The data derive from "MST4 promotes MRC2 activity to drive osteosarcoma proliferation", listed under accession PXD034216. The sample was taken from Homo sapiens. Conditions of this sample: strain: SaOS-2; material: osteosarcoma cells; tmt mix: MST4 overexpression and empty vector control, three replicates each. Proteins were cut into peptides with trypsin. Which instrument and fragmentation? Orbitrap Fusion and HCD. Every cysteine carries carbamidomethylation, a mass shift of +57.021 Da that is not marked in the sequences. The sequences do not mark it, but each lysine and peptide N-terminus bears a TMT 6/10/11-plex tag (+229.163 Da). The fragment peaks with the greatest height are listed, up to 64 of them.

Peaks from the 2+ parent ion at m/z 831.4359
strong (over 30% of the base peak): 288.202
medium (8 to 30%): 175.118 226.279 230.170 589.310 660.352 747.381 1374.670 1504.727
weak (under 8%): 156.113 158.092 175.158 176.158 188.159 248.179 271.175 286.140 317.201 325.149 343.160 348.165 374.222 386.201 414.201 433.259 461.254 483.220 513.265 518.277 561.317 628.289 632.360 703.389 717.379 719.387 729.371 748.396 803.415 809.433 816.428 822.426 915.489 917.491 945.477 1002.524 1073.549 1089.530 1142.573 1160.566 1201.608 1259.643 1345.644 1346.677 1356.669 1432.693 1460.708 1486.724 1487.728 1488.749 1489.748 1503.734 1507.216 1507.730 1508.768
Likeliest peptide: SGSGAASPTGSAVDIR 99%
Molecular formula: C65[13C]4H117N20[15N]O26; Monoisotopic mass: 1660.8583 Da; Mass error: -0.6 ppm; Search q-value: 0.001; Protein: Neuroblast differentiation-associated protein AHNAK (AHNAK, Q09666); Specificity: one end was not made by the enzyme; Residues whose order the peaks leave open: P8-T9
Matched peaks: y2 = 288.202, y1 = 175.118, tag ion = 230.170, b7 = 747.381, b6 = 660.352, b14 = 1374.670, b5 = 589.310, b1 = 317.201, y9 = 915.489, b10 = 1002.524, b4 = 518.277, y2-NH3 = 271.175, y15 = 1345.644, a5 = 561.317, b3 = 461.254, b11 = 1089.530, b15 = 1487.728, precursor-H2O²⁺ = 822.426, y1-NH3 = 158.092, b7-H2O = 729.371, y3-NH3 = 386.201, y11 = 1073.549, b12 = 1160.566, b2 = 374.222, a3 = 433.259, y13 = 1201.608, a7 = 719.387, SPTG internal = 343.160, a14 = 1346.677, PTGSAV internal = 513.265, a9 = 917.491, b12-H2O = 1142.573, y7 = 717.379, b13 = 1259.643, b14-H2O = 1356.669, b9 = 945.477, SPT internal = 286.140